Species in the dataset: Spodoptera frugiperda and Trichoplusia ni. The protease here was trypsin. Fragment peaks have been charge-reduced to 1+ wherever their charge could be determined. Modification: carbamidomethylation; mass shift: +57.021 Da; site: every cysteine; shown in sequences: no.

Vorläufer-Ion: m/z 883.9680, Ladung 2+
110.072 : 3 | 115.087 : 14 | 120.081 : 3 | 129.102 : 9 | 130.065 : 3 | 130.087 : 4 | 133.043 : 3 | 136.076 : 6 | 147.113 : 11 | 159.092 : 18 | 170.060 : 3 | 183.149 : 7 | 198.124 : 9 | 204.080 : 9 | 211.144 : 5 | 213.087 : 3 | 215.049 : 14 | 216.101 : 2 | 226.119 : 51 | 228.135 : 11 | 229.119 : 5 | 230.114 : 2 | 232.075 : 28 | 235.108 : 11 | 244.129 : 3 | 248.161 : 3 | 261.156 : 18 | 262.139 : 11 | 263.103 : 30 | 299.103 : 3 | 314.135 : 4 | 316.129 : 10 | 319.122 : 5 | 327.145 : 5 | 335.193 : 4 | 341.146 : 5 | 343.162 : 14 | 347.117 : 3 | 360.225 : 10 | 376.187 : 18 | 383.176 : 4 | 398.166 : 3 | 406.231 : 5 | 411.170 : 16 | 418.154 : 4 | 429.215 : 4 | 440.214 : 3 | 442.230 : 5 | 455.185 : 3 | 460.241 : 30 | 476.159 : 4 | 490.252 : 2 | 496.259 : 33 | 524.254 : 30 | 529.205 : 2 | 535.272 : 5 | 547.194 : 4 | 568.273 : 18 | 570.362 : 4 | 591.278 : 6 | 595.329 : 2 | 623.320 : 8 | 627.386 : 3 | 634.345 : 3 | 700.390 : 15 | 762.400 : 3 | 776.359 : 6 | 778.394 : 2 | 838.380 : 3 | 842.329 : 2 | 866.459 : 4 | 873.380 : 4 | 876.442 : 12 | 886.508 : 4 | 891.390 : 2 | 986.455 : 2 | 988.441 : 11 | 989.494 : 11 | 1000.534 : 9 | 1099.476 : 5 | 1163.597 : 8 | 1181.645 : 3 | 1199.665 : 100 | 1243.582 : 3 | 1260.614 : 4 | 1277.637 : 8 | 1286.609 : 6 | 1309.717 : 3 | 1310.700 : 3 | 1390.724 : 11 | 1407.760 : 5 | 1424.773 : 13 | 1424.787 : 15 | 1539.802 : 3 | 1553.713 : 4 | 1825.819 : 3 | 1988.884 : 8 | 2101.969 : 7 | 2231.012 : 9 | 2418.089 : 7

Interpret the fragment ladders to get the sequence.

A precursor at m/z 883.9680 with charge 2+ means a neutral mass of 1765.921 Da.

y ladder from the C-terminus, baseline water + proton = 19.018:
y1 147.113: +128.095 = K
y2 248.161: +101.048 = T
y3 335.193: +87.032 = S
y4 406.231: +71.038 = A
y5 535.272: +129.041 = E
y6 634.345: +99.073 = V
y7 762.400: +128.055 = Q
y8 876.442: +114.042 = N
y(n) 1199.665: +323.223 = a gap, left open
y(n) 1424.773: +225.108 = perhaps P + Q (order unknown)
y(n) 1539.802: +115.029 = D
Step from the final y ion to the whole peptide (MH+): 227.13 = perhaps A + R, or L/I + N, or Q + V (order unknown)

Reading the b ions from the N-terminus, with a proton (1.007) as the start:
b(n) 228.135: +227.128 = perhaps A + R, or L/I + N, or Q + V (order unknown)
b(n) 343.162: +115.027 = D
b(n) 440.214: +97.052 = P
b(n) 568.273: +128.059 = Q

From these steps alone: [227.128]DPQ[323.223]NQVEASTK.

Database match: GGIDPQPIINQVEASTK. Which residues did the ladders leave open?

GGI accounts for the 227.128 gap (calc. 227.127).
PII accounts for the 323.223 gap (calc. 323.221).
Total: 1765.921 Da calculated, 1765.921 Da from the precursor.

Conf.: 99%
Ions assigned: 147.113 is y1, 248.161 is y2, 335.193 is y3, 406.231 is y4, 535.272 is y5, 634.345 is y6, 762.400 is y7, 876.442 is y8, 1199.665 is y11, 1424.773 is y13, 1539.802 is y14, 228.135 is b3, 343.162 is b4, 440.214 is b5, 568.273 is b6, 129.102 is y1-H2O, 130.087 is y1-NH3, 1181.645 is y11-H2O, 1309.717 is y12-H2O, 1310.700 is y12-NH3, 1407.760 is y13-NH3, 341.146 is DPQ internal